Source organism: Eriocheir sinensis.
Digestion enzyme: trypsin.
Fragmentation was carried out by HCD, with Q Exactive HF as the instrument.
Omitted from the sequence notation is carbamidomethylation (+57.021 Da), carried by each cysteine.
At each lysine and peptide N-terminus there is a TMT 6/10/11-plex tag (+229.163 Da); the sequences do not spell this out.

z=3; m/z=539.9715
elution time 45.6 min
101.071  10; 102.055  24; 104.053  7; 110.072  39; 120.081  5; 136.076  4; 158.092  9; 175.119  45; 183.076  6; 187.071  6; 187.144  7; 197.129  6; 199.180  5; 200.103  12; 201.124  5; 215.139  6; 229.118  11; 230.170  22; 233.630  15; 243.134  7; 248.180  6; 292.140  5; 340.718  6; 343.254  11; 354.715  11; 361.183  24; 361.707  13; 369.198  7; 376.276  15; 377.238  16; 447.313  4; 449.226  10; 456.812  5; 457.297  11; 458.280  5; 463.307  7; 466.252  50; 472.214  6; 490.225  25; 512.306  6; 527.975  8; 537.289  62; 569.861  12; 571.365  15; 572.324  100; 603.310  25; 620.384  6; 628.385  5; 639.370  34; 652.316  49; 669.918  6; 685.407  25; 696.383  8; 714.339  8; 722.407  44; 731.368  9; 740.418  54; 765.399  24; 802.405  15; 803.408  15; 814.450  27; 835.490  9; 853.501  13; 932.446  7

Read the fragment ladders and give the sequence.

In neutral form, the 3+ precursor at m/z 539.9715 has a mass of 1616.893 Da.

Series: y; read from: C-terminus; start: water plus a proton (19.018):
y1 175.119: +156.101 = R
y3 369.198: +194.079 = a mass that would fit G + H
y4 466.252: +97.054 = P
y5 537.289: +71.037 = A
y6 652.316: +115.027 = D
y7 765.399: +113.083 = L/I
Step from the final y ion to the whole peptide (MH+): 852.50 = a gap (residues unknown)

Beginning at a proton (1.007), read the b ions from the N-terminus:
b1 377.238: +376.231 = F with the terminal +229.16
b3 639.370: +262.132 = a mass that would fit V + Y
b4 740.418: +101.048 = T
b5 853.501: +113.083 = L/I

Partial sequence: F[gap 262.132]TLLDAP[gap 194.079]R. L is written for L/I.

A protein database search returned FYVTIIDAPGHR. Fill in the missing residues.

Gap 262.132 -> YV (262.132)
Gap 194.079 -> GH (194.080)
Whole peptide: calculated 1616.888 Da, measured 1616.893.

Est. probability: 99%
Identified fragments: 110.072 (H immonium), 120.081 (F immonium), 136.076 (Y immonium), 158.092 (y1-NH3), 175.119 (y1), 187.071 (DA internal), 187.144 (TI-CO internal), 197.129 (TI-H2O internal), 201.124 (VT internal), 215.139 (TI internal), 229.118 (ID internal), 230.170 (whole tag), 233.630 (y4²⁺), 292.140 (PGH internal), 369.198 (y3), 377.238 (b1), 449.226 (y4-NH3), 466.252 (y4), 512.306 (a2), 537.289 (y5), 639.370 (b3), 652.316 (y6), 740.418 (b4), 765.399 (y7), 835.490 (b5-H2O), 853.501 (b5)